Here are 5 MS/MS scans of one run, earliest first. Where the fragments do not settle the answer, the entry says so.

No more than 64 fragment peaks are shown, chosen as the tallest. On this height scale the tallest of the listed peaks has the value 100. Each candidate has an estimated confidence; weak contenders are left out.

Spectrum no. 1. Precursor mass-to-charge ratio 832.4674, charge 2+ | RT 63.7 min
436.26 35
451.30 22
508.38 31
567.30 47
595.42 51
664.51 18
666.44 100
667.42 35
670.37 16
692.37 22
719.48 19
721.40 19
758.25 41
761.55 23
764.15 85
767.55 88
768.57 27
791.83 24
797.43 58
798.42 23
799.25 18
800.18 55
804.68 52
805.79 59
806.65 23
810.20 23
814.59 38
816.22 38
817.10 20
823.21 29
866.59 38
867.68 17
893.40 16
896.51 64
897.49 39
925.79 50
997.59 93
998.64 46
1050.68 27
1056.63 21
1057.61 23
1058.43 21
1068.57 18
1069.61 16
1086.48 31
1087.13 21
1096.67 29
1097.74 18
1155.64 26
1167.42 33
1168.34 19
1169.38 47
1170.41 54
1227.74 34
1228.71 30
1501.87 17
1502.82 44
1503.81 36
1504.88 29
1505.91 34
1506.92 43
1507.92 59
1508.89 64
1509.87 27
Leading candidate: [TMTpro]-MMVMVTASGK[TMTpro] selected as M+1
Reliability: 99%
Monoisotopic mass: 1661.9164 Da
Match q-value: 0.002
Peak annotations: 436.26 (b1); 451.30 (y1); 508.38 (y2); 567.30 (b2); 595.42 (y3); 666.44 (y4 or b3); 767.55 (y5); 768.57 (y5 M+1); 797.43 (b4); 798.42 (b4 M+1); 823.21 (precursor-H2O++); 866.59 (y6); 867.68 (y6 M+1); 896.51 (b5); 897.49 (b5 M+1); 997.59 (y7); 998.64 (y7 M+1); 1050.68 (b7-H2O); 1068.57 (b7); 1096.67 (y8); 1097.74 (y8 M+1); 1155.64 (b8); 1227.74 (y9); 1228.71 (y9 M+1)

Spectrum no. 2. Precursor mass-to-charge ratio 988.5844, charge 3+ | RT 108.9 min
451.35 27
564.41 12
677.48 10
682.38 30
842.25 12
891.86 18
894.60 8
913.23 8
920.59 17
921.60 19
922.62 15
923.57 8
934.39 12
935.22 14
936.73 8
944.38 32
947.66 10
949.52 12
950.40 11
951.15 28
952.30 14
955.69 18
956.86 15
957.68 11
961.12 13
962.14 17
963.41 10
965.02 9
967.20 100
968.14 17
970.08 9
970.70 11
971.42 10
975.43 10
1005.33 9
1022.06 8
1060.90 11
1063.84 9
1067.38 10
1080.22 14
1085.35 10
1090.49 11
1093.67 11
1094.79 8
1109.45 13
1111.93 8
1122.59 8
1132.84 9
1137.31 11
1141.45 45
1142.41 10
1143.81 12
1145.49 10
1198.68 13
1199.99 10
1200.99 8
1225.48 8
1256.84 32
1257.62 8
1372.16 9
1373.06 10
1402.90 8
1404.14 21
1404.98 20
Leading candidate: [TMTpro]-FDDPGLMLM[Oxidation]GFK[TMTpro]PLVLLK[TMTpro] selected as M+1
Reliability: 50%
Close rivals: [TMTpro]-FDDPGLM[Oxidation]LMGFK[TMTpro]PLVLLK[TMTpro] selected as M+1 (prob. 45%)
Peak annotations (best match): 451.35 (y1); 564.41 (y2); 677.48 (y3); 682.38 (b3); 949.52 (b6); 1085.35 (b14-H2O++); 1141.45 (y15++); 1143.81 (b15++); 1198.68 (y16++)

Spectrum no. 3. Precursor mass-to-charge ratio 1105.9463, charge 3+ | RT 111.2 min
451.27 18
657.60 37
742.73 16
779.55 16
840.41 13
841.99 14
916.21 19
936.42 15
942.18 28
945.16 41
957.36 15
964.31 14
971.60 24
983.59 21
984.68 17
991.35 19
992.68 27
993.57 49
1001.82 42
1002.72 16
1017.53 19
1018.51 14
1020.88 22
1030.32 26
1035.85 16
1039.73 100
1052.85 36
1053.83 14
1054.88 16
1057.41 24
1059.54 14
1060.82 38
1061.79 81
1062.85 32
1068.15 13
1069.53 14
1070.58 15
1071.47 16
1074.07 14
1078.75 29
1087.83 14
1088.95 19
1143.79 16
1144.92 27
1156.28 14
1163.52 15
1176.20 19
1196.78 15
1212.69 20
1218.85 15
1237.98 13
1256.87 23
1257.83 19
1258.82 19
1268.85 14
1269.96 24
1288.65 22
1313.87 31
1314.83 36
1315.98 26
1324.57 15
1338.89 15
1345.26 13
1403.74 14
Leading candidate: [TMTpro]-IVGYFVSGC[Carbamidomethyl]DPSIMGIGPVPAISGALK[TMTpro] selected as M+2
Reliability: 70%
Peak annotations: 451.27 (y1); 657.60 (y11++); 742.73 (y13++); 779.55 (y5); 916.21 (b14++); 983.59 (b6); 1060.82 (y8); 1070.58 (b7); 1176.20 (b20++); 1256.87 (y10); 1257.83 (y10 M+1); 1313.87 (y11)

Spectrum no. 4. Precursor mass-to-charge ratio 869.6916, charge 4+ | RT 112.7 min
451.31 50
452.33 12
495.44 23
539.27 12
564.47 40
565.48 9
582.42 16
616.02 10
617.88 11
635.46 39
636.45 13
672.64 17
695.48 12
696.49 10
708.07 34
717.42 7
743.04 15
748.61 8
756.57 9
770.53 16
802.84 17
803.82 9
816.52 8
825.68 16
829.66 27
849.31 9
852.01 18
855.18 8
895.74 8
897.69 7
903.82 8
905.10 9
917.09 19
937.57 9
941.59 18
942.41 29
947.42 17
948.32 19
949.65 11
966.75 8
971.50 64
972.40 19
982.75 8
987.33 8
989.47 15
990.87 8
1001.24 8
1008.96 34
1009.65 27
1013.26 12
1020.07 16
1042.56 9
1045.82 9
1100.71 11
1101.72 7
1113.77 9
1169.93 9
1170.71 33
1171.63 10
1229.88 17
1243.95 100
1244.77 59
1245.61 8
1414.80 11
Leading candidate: [TMTpro]-IEQLC[Carbamidomethyl]SGAAYC[Carbamidomethyl]QFMDM[Oxidation]LFPGSIALK[TMTpro] selected as M+1
Reliability: 60%
Close rivals: [TMTpro]-IEQLC[Carbamidomethyl]SGAAYC[Carbamidomethyl]QFM[Oxidation]DMLFPGSIALK[TMTpro] selected as M+1 (prob. 25%)
Peak annotations (best match): 451.31 (y1); 452.33 (y1 M+1); 495.44 (y7++); 564.47 (y2); 565.48 (y2 M+1); 635.46 (y3); 636.45 (y3 M+1); 748.61 (y4); 756.57 (y11++); 895.74 (y13++); 917.09 (b13++); 948.32 (b5); 982.75 (b14++); 989.47 (y7); 1113.77 (b16++); 1169.93 (b17++); 1243.95 (b18++)

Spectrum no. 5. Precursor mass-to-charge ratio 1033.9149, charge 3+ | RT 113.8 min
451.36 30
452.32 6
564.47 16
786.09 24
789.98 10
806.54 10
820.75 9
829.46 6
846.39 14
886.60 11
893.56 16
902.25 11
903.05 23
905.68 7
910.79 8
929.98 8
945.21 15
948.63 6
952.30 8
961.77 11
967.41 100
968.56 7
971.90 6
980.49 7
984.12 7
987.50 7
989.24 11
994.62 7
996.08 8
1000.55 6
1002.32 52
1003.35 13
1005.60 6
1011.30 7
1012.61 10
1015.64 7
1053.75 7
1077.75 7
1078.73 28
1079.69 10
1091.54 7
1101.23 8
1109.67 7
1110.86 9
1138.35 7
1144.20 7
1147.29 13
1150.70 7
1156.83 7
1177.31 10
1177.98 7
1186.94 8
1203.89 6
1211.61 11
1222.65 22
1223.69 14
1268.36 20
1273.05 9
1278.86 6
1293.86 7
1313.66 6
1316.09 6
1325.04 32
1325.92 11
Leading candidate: [TMTpro]-SYVGIATLIANYSYTVGQSELIK[TMTpro] selected as M+1
Reliability: 99%
Monoisotopic mass: 3097.7196 Da
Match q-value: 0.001
Peak annotations: 451.36 (y1); 452.32 (y1 M+1); 564.47 (y2); 786.09 (b12++); 806.54 (y4); 820.75 (b13-H2O++); 829.46 (b13++); 846.39 (y12++); 893.56 (y5); 902.25 (b14-H2O++); 961.77 (b15++); 1002.32 (b16-H2O++); 1011.30 (b16++); 1078.73 (y7); 1079.69 (y7 M+1); 1109.67 (b8); 1147.29 (b19++); 1211.61 (b20++); 1222.65 (b9); 1223.69 (b9 M+1); 1268.36 (b21++); 1273.05 (y21++); 1278.86 (y9); 1293.86 (b10); 1325.04 (b22++)

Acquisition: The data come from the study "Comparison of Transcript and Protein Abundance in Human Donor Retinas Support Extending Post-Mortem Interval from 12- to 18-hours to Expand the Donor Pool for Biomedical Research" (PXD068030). The analysed material came from Homo sapiens. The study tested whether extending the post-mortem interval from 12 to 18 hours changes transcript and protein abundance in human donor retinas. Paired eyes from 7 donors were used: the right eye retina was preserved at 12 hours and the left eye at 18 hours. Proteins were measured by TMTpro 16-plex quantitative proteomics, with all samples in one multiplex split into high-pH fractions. Experimental condition: material: retina (macular punch inferior to fovea); mixed in multiplex: post-mortem interval 12 h and 18 h, 7 donors; fraction: high pH fraction 40% acetonitrile. Proteolysis was carried out with trypsin. Spectra were acquired by CID fragmentation; the instrument was Orbitrap Eclipse. The fragment scans are low resolution (about ±0.5 m/z).